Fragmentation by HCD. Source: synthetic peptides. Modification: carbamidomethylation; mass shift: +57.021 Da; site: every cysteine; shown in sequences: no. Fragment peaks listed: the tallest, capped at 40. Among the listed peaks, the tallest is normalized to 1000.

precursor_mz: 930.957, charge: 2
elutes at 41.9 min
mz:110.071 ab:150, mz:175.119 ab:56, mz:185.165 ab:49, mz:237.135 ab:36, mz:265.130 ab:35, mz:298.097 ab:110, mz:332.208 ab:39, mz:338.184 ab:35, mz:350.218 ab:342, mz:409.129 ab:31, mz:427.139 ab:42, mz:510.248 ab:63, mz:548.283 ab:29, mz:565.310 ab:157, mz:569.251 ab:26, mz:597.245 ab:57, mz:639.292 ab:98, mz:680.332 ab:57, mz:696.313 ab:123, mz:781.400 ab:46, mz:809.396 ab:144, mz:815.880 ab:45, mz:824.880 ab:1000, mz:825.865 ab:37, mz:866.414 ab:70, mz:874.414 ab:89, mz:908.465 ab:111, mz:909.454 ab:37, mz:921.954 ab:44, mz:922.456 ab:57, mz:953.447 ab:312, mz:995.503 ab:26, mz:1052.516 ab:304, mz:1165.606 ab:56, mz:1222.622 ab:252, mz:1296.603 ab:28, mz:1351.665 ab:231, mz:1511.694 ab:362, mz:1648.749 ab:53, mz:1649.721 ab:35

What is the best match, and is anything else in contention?
IVHCEGIVSWDNLYR, 0.99

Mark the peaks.
175.119: y1 | 338.184: y2 | 565.310: y4 | 680.332: y5 | 866.414: y6 | 953.447: y7 | 1052.516: y8 | 1165.606: y9 | 1222.622: y10 | 1351.665: y11 | 1511.694: y12 | 1648.749: y13 | 824.880: y13++ | 874.414: y14++ | 350.218: b3 | 510.248: b4 | 639.292: b5 | 696.313: b6 | 809.396: b7 | 908.465: b8 | 995.503: b9 | 1296.603: b11 | 548.283: y4-NH3 | 815.880: y13-H2O++ | 332.208: b3-H2O | 185.165: a2 | 781.400: a7 | 921.954: precursor-H2O++ | 237.135: int(VH) | 298.097: int(HC) | 409.129: int(HCE-H2O) | 427.139: int(HCE) | 110.071: immonium H | 922.456: precursor-H2O++ iso1

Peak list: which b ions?
b3, b4, b5, b6, b7, b8, b9 and b11.